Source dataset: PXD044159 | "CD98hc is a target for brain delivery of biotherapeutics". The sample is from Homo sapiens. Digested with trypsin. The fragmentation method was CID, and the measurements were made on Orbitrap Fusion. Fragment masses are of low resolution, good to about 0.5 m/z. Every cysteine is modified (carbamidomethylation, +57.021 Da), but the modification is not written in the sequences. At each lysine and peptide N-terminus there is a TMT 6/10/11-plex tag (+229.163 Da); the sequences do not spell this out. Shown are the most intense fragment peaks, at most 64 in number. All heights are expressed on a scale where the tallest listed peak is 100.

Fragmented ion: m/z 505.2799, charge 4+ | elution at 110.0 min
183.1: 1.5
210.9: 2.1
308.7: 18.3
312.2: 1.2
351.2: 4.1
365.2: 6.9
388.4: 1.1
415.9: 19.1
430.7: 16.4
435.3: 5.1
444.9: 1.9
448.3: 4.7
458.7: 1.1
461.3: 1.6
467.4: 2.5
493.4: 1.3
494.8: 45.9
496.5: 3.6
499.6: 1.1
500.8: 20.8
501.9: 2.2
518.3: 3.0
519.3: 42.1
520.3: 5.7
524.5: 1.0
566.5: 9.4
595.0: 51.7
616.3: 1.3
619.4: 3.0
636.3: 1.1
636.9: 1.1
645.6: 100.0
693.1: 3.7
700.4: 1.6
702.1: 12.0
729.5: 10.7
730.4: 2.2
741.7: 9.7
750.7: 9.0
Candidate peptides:
1. SMAPITGENIRPFISR	0.99
Mods: only the fixed ones; Calculated mass: 2017.0982 Da; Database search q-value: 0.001; Protein: Collagen alpha-1(IV) chain (COL4A1, P02462); Position in protein: 1532-1547; Measured neutral mass: 2017.090 Da; Specificity: one end was not made by the enzyme; Stretches of unproven order: S1-M2, E8-R11, P12-R16
Peak labels: y5 (619.4); y9^2+ (566.5); y10^2+ +G (595.0); y11^2+ +T (645.6); y11^3+ (430.7); y12^2+ +I (702.1); y13^2+ +P (750.7); b2 +SM (448.3); b3 +A (519.3); b4^2+ +P (308.7); b5 +I (729.5); b6^2+ +T (415.9); y12-H2O^2+ (693.1); y13-H2O^2+ (741.7); y13-H2O^3+ (494.8); b3 M+1 (520.3); b5 M+1 (730.4)